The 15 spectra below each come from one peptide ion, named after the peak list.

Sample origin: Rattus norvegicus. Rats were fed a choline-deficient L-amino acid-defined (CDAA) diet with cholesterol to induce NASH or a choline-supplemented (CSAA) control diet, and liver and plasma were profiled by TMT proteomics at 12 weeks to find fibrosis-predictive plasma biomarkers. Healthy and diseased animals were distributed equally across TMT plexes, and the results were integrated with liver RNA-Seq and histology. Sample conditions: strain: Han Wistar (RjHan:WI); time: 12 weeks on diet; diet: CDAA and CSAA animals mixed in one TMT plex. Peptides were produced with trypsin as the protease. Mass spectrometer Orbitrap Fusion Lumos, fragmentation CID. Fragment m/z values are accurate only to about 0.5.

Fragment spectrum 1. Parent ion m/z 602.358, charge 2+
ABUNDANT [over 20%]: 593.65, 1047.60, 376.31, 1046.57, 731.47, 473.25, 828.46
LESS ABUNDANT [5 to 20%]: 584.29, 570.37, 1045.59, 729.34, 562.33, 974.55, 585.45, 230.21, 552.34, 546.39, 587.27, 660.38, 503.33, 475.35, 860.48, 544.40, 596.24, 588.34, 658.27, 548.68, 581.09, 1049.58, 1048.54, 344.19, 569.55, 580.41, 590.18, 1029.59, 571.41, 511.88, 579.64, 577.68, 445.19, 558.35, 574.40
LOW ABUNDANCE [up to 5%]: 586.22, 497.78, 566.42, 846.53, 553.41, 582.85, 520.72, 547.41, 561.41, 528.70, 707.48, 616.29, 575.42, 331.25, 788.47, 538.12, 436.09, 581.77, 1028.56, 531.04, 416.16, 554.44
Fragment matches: prec-18^2+ 593.65, y1 376.31, y5 731.47, b2 473.25, b6 828.46, b5 729.34, y3 546.39, y4 660.38, y2 475.35, y6 860.48, b3 544.40, b4 658.27, b1 344.19, a2 445.19, y3 iso1 547.41
Likeliest peptide: (tmt)-NEANAVK(tmt), high, 99%
PTMs: a TMT 6/10/11-plex tag on the N-terminus and a TMT 6/10/11-plex tag on K7; Chemical formula: C46[13C]8H92N12[15N]2O16; From protein: E3 SUMO-protein ligase RanBP2 (Ranbp2, A0A8I5YC36)

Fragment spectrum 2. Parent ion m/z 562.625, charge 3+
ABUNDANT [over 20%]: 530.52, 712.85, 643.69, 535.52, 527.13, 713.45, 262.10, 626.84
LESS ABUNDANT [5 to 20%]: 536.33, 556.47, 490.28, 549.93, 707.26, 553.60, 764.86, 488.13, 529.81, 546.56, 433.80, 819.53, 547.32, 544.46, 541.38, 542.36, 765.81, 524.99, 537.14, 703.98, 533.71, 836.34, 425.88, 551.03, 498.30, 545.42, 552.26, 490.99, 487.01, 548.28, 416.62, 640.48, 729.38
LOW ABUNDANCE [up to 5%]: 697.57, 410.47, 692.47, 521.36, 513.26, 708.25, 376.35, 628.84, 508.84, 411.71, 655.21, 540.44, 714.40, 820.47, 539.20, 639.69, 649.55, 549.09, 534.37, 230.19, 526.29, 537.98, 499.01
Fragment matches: y10^2+ 530.52, b12^2+ 712.85, y12^2+ 643.69, b5 713.45, y2 262.10, b10^2+ 626.84, b7^2+ 490.28, y7 707.26, y8 836.34, b3 513.26, y7 iso1 708.25, b5 iso1 714.40
Likeliest peptide: (tmt)-LGLLSHESADGDSR, high, 99%
PTMs: a TMT 6/10/11-plex tag on the N-terminus; Chemical formula: C67[13C]4H117N20[15N]O26; From protein: Ankycorbin (Rai14, Q5U312)

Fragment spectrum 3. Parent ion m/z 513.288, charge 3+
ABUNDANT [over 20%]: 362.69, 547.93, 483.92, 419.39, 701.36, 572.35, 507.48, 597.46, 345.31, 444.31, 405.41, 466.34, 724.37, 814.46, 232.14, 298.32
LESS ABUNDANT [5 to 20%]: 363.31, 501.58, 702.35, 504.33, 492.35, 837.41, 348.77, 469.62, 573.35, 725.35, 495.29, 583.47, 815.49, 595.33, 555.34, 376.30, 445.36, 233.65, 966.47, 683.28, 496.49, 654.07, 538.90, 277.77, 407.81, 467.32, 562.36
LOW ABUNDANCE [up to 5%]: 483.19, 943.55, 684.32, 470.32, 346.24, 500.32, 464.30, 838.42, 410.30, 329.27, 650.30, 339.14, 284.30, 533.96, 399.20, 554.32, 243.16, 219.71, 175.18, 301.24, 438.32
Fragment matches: b4^2+ 362.69, b7^2+ 547.93, b6^2+ 483.92, b5^2+ 419.39, y6 701.36, y5 572.35, prec-18^3+ 507.48, b8^2+ 597.46, y3 345.31, y4 444.31, b2 466.34, b4 724.37, y7 814.46, y2 232.14, b3^2+ 298.32, y6 iso1 702.35, b5 837.41, y5 iso1 573.35, b4 iso1 725.35, y7 iso1 815.49, b3 595.33, y5-17 555.34, y4 iso1 445.36, b2^2+ 233.65, b6 966.47, b9^2+ 654.07, y7^2+ 407.81, b2 iso1 467.32, y8 943.55, b5 iso1 838.42, b1 329.27, y1 175.18, a1 301.24, a2 438.32
Likeliest peptide: (tmt)-VHEEIEQVIGR, high, 99%
PTMs: a TMT 6/10/11-plex tag on the N-terminus; Chemical formula: C64[13C]4H113N18[15N]O21

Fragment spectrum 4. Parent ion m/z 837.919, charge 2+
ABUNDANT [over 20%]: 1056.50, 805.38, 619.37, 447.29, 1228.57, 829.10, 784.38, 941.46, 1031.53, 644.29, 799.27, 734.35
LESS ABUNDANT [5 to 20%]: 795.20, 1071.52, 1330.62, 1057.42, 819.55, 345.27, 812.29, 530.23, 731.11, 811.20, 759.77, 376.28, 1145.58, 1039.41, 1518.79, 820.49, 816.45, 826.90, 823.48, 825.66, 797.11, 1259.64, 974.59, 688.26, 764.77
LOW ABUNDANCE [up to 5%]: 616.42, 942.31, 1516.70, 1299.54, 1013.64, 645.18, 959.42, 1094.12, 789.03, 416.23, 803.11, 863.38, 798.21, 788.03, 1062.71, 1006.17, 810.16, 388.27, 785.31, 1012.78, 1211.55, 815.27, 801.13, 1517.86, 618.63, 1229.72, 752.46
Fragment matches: b8 1056.50, y4 619.37, y2 447.29, b10 1228.57, prec-18^2+ 829.10, a6 784.38, b7 941.46, y8 1031.53, b4 644.29, y5 734.35, y11 1330.62, b8 iso1 1057.42, b1 345.27, b6 812.29, b3 530.23, y1 376.28, y9 1145.58, b8-17 1039.41, y10 1259.64, a4 616.42, b7 iso1 942.31, b11 1299.54, y8-18 1013.64, b4 iso1 645.18, b2 416.23, y6 863.38, a2 388.27, b10-17 1211.55, b10 iso1 1229.72
Likeliest peptide: (tmt)-DANNPAEDGDAK(tmt), high, 99%
PTMs: a TMT 6/10/11-plex tag on the N-terminus and a TMT 6/10/11-plex tag on K12; Chemical formula: C63[13C]8H113N17[15N]2O27; From protein: Non-histone chromosomal protein HMG-17 (Hmgn2, P18437)

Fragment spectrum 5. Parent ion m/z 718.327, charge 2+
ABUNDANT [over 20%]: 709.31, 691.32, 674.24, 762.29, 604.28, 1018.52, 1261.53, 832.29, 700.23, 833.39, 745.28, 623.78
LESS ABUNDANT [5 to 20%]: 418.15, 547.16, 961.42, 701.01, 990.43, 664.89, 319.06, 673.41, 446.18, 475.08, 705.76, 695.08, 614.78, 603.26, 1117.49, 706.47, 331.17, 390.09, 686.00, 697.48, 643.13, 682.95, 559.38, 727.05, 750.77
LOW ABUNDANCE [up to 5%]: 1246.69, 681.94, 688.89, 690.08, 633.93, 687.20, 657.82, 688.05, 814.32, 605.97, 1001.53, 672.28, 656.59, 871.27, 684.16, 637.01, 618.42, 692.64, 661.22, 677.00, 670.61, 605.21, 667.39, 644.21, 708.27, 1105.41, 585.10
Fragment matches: prec-18^2+ 709.31, y7 691.32, b6 674.24, y8 762.29, y6 604.28, y11 1018.52, b13 1261.53, b8 832.29, y9 833.39, b7 745.28, y13^2+ 623.78, b3 418.15, y5 547.16, y10 961.42, b10 990.43, b2 319.06, y4 446.18, b4 475.08, b5 603.26, y12 1117.49, y3 331.17, a3 390.09, y12^2+ 559.38, y13 1246.69, b8-18 814.32, y11-17 1001.53, b9-18 871.27, y6 iso1 605.21, b11 1105.41
Likeliest peptide: (ac)-M(ox)EVGQAASGTDGVR, high, 99%
PTMs: acetylation on the N-terminus and oxidation on M1; Chemical formula: C56H94N18O24S; From protein: Sarcoplasmic/endoplasmic reticulum calcium ATPase regulator ARLN (Arln, Q498U0)

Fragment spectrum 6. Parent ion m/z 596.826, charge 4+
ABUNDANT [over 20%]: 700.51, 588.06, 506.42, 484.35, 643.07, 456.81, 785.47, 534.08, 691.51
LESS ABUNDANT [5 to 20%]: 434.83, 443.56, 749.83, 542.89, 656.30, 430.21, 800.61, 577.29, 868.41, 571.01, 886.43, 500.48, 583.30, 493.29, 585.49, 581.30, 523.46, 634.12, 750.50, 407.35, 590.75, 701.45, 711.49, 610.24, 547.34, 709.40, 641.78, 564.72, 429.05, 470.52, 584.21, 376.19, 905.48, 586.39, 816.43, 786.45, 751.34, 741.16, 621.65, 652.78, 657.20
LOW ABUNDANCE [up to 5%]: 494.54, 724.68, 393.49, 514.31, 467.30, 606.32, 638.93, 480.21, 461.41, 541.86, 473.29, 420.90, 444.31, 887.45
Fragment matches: y10^2+ or b11^2+ 700.51, y9^2+ 643.07, b5 785.47, b11-18^2+ or y10-18^2+ 691.51, y11^2+ 749.83, y7^2+ 542.89, b4 656.30, b2 430.21, y12^2+ 800.61, b6-18 868.41, b6 886.43, y11^3+ 500.48, y6^2+ or b7^2+ 493.29, b9-18^2+ 585.49, y2 523.46, y4 711.49, y3 610.24, y1 376.19, b5 iso1 786.45, b4 iso1 657.20, b6 iso1 887.45
Likeliest peptide: (tmt)-SLPEETVDSIVHHTSFK(tmt), high, 99%
PTMs: a TMT 6/10/11-plex tag on the N-terminus and a TMT 6/10/11-plex tag on K17; Chemical formula: C101[13C]8H172N24[15N]2O33; From protein: Sulfotransferase 1A1 (Sult1a1, P17988)

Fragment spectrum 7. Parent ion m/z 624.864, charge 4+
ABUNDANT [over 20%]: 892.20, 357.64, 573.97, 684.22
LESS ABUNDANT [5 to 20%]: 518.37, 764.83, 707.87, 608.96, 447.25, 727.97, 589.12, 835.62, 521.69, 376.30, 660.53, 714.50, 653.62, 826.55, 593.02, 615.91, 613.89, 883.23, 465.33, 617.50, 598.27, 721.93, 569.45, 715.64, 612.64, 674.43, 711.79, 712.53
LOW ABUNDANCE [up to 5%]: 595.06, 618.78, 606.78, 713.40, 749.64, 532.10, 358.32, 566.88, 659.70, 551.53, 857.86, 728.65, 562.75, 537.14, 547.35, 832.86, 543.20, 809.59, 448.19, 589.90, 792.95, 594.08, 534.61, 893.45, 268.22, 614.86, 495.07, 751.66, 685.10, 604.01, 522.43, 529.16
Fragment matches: b15^2+ 892.20, y5^2+ 357.64, y3 518.37, y2 447.25, b14^2+ 835.62, y1 376.30, y5 714.50, b14-18^2+ 826.55, y4 617.50, y5 iso1 715.64, y6-18 809.59, y2 iso1 448.19
Likeliest peptide: (tmt)-VISAEEALPGRTESIPVAAK(tmt), high, 99%
PTMs: a TMT 6/10/11-plex tag on the N-terminus and a TMT 6/10/11-plex tag on K20; Chemical formula: C105[13C]8H192N26[15N]2O34; From protein: Mitochondrial peptide methionine sulfoxide reductase (Msra, Q923M1)

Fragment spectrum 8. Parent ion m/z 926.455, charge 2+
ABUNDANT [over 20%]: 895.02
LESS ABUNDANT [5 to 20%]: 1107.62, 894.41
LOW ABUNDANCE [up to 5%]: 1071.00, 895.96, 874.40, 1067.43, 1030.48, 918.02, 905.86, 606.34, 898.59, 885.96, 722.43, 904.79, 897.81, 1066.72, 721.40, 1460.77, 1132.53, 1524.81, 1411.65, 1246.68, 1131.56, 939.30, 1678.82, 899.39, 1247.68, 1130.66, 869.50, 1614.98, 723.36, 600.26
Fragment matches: y3 606.34, b4 722.43, y4 721.40, b7 1131.56, b5 869.50, b4 iso1 723.36
Likeliest peptide: (tmt)-DTLYFM(ox)DDTEK(tmt), fairly high, 90%
PTMs: a TMT 6/10/11-plex tag on the N-terminus, oxidation on M6 and a TMT 6/10/11-plex tag on K11; Chemical formula: C76[13C]8H128N14[15N]2O28S; From protein: Long-chain fatty acid transport protein 2 (Slc27a2, P97524)

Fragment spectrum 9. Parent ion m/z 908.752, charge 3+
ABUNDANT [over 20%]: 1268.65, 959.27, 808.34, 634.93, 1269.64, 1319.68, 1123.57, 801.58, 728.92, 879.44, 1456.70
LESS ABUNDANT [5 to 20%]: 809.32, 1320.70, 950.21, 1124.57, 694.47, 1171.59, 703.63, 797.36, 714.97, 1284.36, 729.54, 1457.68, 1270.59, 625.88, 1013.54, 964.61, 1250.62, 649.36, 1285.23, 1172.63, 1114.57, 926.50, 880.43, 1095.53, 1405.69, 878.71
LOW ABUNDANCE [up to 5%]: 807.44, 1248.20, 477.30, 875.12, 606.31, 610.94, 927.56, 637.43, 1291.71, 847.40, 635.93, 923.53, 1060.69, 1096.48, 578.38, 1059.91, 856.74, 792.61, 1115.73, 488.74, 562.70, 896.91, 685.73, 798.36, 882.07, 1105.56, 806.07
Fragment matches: y9 1268.65, y15^2+ 959.27, b5 808.34, y9^2+ 634.93, y9 iso1 1269.64, b10 1319.68, b8 1123.57, y12^2+ 801.58, b11^2+ 728.92, b6 879.44, b11 1456.70, b5 iso1 809.32, b10 iso1 1320.70, y15-18^2+ 950.21, y10-18^2+ 694.47, y8 1171.59, y10^2+ 703.63, y4 797.36, b11 iso1 1457.68, y6 1013.54, b16^2+ 964.61, y9-18 1250.62, y8 iso1 1172.63, y7 1114.57, y5 926.50, b6 iso1 880.43, a8 1095.53, y10 1405.69, y13^2+ 875.12, b3 606.31, y5 iso1 927.56, y3 637.43, b14-18^2+ 847.40, y14^2+ 923.53, a3 578.38, y7 iso1 1115.73, y4 iso1 798.36, b8-18 1105.56, b13^2+ 806.07
Likeliest peptide: (tmt)-SC(cam)ESDAPFPVHPGTSEC(cam)C(cam)TK(tmt), high, 99%
PTMs: a TMT 6/10/11-plex tag on the N-terminus, carbamidomethylation on C2, carbamidomethylation on C17, carbamidomethylation on C18 and a TMT 6/10/11-plex tag on K20; Chemical formula: C108[13C]8H180N28[15N]2O39S3; From protein: Vitamin D-binding protein (Gc, P04276)

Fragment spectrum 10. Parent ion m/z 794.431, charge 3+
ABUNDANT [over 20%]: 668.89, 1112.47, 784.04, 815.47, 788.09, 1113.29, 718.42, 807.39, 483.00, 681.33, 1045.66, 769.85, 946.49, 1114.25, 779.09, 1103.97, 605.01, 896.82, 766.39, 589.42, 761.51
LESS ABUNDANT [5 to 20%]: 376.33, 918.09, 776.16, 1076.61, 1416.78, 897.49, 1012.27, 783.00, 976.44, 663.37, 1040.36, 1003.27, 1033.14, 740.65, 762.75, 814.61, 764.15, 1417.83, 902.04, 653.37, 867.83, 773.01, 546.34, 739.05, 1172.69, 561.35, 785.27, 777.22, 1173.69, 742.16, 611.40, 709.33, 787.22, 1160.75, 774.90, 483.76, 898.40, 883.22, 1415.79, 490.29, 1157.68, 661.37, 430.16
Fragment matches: b8^2+ 668.89, b10^2+ 784.04, y5 815.47, y10^2+ 788.09, y4 718.42, b5 807.39, y7 1045.66, y6 946.49, y10-18^2+ 779.09, b12^2+ 896.82, y3 589.42, y1 376.33, y13^2+ 976.44, y14^2+ 1033.14, b3 561.35, b7^2+ 611.40, b9-18^2+ 709.33, y8 1160.75, b10-18^2+ 774.90, y2 490.29, b2 430.16
Likeliest peptide: (tmt)-SIMMDGK(tmt)DVMPEVNK(tmt), high, 99%
PTMs: a TMT 6/10/11-plex tag on the N-terminus, a TMT 6/10/11-plex tag on K7 and a TMT 6/10/11-plex tag on K15; Chemical formula: C94[13C]12H180N21[15N]3O30S3; From protein: Glucose-6-phosphate isomerase (Gpi, Q6P6V0)

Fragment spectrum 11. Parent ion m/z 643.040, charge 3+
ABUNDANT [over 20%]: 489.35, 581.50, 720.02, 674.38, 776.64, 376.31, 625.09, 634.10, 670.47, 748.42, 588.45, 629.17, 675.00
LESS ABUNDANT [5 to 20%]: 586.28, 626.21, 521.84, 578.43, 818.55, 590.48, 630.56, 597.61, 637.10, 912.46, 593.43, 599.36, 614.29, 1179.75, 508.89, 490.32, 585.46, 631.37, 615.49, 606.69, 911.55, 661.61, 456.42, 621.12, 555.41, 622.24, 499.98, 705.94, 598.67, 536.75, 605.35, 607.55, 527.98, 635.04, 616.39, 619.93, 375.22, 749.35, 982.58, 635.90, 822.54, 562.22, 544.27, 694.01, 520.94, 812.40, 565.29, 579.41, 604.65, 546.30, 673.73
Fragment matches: y2 489.35, b8-18^2+ 581.50, b10^2+ 720.02, b11^2+ 776.64, y1 376.31, b9^2+ 670.47, y4 748.42, y3 588.45, b5 818.55, b8^2+ 590.48, prec-18^3+ 637.10, b8 1179.75, b7^2+ 508.89, y2 iso1 490.32, y5 911.55, b2 or y5^2+ 456.42, y7^2+ 555.41, b7-18^2+ 499.98, y4 iso1 749.35, y7-18^2+ 546.30
Likeliest peptide: (tmt)-LLTFNPTYC(cam)VLK(tmt), high, 99%
PTMs: a TMT 6/10/11-plex tag on the N-terminus, carbamidomethylation on C9 and a TMT 6/10/11-plex tag on K12; Chemical formula: C85[13C]8H149N17[15N]2O22S; From protein: Ubiquitin conjugation factor E4 A (Ube4a, Q6P7A2)

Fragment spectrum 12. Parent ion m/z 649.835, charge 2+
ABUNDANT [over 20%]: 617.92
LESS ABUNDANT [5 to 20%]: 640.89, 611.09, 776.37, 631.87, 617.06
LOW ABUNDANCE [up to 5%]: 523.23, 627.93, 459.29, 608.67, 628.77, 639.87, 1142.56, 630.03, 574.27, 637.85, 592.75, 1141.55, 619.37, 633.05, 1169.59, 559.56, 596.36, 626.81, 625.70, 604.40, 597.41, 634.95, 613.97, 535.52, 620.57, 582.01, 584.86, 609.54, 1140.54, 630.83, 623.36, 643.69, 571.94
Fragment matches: prec-18^2+ 640.89, b6 776.37, y2 523.23
Likeliest peptide: (tmt)-SAGESDM(ox)K(tmt), fairly high, 90%
PTMs: a TMT 6/10/11-plex tag on the N-terminus, oxidation on M7 and a TMT 6/10/11-plex tag on K8; Chemical formula: C47[13C]8H93N11[15N]2O20S; From protein: Very long chain fatty acid elongase 5 (Elovl5, Q920L7)

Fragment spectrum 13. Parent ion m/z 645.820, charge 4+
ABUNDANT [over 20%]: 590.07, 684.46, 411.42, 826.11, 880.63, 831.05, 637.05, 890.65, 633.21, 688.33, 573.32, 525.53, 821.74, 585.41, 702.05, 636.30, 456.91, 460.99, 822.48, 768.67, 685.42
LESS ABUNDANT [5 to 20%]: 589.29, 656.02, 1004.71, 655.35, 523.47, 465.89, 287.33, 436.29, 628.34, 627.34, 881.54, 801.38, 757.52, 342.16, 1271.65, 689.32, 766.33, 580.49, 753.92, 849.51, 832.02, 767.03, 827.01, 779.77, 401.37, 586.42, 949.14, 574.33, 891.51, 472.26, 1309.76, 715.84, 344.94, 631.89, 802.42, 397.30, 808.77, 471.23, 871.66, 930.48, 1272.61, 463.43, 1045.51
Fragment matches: b8^2+ 590.07, b4 684.46, b5^2+ 411.42, b12^2+ 826.11, y14^2+ 880.63, y13^2+ 831.05, b13^2+ 890.65, y15^3+ 633.21, y5 688.33, y4 573.32, b7^2+ 525.53, b3 585.41, y11^2+ 702.05, y10^2+ 636.30, b6^2+ 460.99, b11^2+ 768.67, b4 iso1 685.42, b15^2+ 1004.71, b9^2+ 655.35, y8^2+ 523.47, y7^2+ 465.89, y4^2+ 287.33, y3 436.29, y6 801.38, y12-18^2+ 757.52, y10 1271.65, y5 iso1 689.32, y12^2+ 766.33, b17^3+ 753.92, y6^2+ 401.37, b3 iso1 586.42, y15^2+ 949.14, y4 iso1 574.33, b2 472.26, b9 1309.76, y5^2+ 344.94, y6 iso1 802.42, y7 930.48, y10 iso1 1272.61, y8 1045.51
Likeliest peptide: (tmt)-ELLVHVEEMPEDELDHNFR, high, 99%
PTMs: a TMT 6/10/11-plex tag on the N-terminus; Chemical formula: C110[13C]4H175N28[15N]O37S; From protein: RCG28487 (Gbp7, A6HW64)

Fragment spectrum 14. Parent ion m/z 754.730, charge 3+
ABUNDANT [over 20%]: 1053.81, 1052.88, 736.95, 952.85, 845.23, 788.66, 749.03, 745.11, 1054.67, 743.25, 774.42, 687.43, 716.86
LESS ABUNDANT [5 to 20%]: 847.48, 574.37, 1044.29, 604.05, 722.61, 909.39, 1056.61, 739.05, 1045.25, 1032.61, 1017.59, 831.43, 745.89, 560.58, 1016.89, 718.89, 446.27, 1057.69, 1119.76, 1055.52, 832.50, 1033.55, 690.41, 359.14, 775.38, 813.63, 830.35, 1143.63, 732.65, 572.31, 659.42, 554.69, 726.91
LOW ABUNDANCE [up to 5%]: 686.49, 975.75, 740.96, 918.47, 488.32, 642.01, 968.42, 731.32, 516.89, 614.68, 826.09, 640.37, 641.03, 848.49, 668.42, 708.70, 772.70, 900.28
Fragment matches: y19^2+ 952.85, y17^2+ 845.23, y16^2+ 788.66, prec-18^3+ 749.03, y15^2+ 745.11, b5 774.42, b4 687.43, y14^2+ 716.86, y7 847.48, b3 574.37, y12^2+ 604.05, y18^2+ 909.39, b8 1056.61, y10 1032.61, b6 831.43, y11^2+ 560.58, b2 446.27, b8 iso1 1057.69, y11 1119.76, b6 iso1 832.50, y10 iso1 1033.55, b1 359.14, b5 iso1 775.38, b9 1143.63, y5-17 686.49, y8 918.47, y9^2+ 488.32, y10^2+ 516.89, y7 iso1 848.49
Likeliest peptide: (tmt)-ESQLSGPQSSGGASGGGGK(tmt)R, high, 99%
PTMs: a TMT 6/10/11-plex tag on the N-terminus and a TMT 6/10/11-plex tag on K19; Chemical formula: C86[13C]8H158N28[15N]2O34; From protein: AFG3 like matrix AAA peptidase subunit 2 (Afg3l2, F1LN92)

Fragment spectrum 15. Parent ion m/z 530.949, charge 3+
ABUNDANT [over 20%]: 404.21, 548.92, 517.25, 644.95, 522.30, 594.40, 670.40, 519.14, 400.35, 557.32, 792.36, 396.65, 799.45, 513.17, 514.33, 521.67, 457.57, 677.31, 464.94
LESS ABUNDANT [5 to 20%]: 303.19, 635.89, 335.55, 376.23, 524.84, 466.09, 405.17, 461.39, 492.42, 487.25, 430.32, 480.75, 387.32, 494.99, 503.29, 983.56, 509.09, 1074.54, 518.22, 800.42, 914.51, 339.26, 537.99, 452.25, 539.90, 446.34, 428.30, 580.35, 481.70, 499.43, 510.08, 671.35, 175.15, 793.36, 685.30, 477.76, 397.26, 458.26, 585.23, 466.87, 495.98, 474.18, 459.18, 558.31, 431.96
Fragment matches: y3 404.21, y4 517.25, b9^2+ 644.95, b8^2+ 594.40, b4 670.40, b5^2+ or a2 400.35, b3 557.32, y6 792.36, y6^2+ 396.65, b5 799.45, y5 677.31, y2 303.19, b9-18^2+ 635.89, y3 iso1 405.17, y7^2+ 461.39, b7 1074.54, y4 iso1 518.22, b5 iso1 800.42, b6 914.51, y5^2+ 339.26, b7^2+ 537.99, b2 428.30, b4 iso1 671.35, y1 175.15, y6 iso1 793.36, b8-18^2+ 585.23, b3 iso1 558.31
Likeliest peptide: (tmt)-VVELEDC(cam)ITQR, high, 99%
PTMs: a TMT 6/10/11-plex tag on the N-terminus and carbamidomethylation on C7; Chemical formula: C64[13C]4H116N17[15N]O23S; From protein: Golgin subfamily A member 4 (Golga4, Q5U4E6)